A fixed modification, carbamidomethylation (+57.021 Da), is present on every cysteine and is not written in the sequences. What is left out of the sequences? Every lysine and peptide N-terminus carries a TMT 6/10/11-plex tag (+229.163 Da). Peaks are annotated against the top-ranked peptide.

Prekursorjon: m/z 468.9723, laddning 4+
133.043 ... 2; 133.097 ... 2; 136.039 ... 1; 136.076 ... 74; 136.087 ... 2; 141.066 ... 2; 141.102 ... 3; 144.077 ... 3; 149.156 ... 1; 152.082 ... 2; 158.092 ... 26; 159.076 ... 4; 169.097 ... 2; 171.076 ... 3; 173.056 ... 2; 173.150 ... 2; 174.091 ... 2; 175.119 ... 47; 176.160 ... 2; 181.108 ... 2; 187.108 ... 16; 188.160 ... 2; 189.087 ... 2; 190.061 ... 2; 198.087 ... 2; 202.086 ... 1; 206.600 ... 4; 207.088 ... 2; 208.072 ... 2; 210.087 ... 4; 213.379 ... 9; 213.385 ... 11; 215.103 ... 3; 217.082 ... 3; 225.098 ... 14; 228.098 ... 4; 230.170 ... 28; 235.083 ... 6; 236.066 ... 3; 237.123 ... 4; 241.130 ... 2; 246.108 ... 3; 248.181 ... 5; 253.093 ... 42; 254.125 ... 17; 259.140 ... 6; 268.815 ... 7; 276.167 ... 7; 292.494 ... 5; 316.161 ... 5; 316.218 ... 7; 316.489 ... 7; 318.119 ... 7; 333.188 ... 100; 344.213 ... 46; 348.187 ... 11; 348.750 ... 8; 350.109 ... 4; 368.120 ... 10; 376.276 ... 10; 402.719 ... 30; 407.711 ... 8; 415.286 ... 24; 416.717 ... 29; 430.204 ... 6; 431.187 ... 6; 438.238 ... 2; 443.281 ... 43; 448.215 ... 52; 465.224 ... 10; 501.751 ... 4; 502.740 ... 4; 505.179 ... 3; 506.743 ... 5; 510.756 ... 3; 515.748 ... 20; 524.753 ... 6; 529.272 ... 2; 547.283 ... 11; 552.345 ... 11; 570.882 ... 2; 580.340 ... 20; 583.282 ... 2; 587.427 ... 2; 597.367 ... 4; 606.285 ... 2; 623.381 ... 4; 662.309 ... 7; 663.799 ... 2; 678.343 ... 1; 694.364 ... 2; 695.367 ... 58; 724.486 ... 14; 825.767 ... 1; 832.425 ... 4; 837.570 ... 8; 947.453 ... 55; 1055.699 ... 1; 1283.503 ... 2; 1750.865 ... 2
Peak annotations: y1 +R = 175.12, y2 +T = 276.17, y3 +G = 333.19, y4 +D = 448.22, y5 +V = 547.28, y6 +D = 662.31, b1 +N = 344.21, b2 +V = 443.28, b3 +H = 580.34, b4 +D = 695.37, b4²⁺ = 348.19, b5 +H = 832.43, b5²⁺ = 416.72, b6 +D = 947.45, b6³⁺ = 316.49, b7²⁺ +T = 524.75, b8²⁺ +Y = 606.29, b9²⁺ +D = 663.80, y1-NH3 = 158.09, y2-NH3 = 259.14, y3-NH3 = 316.16, y4-H2O = 430.20, y4-NH3 = 431.19, y5-H2O = 529.27, b4-NH3 = 678.34, b5-H2O²⁺ = 407.71, b6-H2O²⁺ = 465.22, b7-H2O²⁺ = 515.75, a1 = 316.22, a2 = 415.29, a3 = 552.35, internal GT-H2O = 141.07, internal GT = 159.08, internal DG = 173.06, internal DV-CO = 187.11, internal DT-CO = 189.09, internal DV = 215.10, internal DT = 217.08, internal HD-CO = 225.10, internal HD = 253.09, internal DHD = 368.12, internal HDHD = 505.18, immonium Y = 136.08, whole tag = 230.17
Candidate sequences: {"NVHDHDTYDVDGTR": 0.99}
Mods: only the fixed ones
Chemical formula: C75[13C]4H118N23[15N]O29
Monoisotopic mass: 1871.8601 Da
Precursor error: -0.0 ppm
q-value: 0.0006
Observed mass: 1871.860 Da
Order not shown by the fragments: none

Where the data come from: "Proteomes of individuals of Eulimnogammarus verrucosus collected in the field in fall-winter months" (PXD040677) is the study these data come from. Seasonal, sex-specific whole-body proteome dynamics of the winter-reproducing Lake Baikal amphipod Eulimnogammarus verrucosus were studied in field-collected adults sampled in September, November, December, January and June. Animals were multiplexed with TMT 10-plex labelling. Digestion of the proteins employed trypsin. The peptides were measured on Q Exactive HF. Fragments with a clear isotope pattern were recalculated as singly charged ions.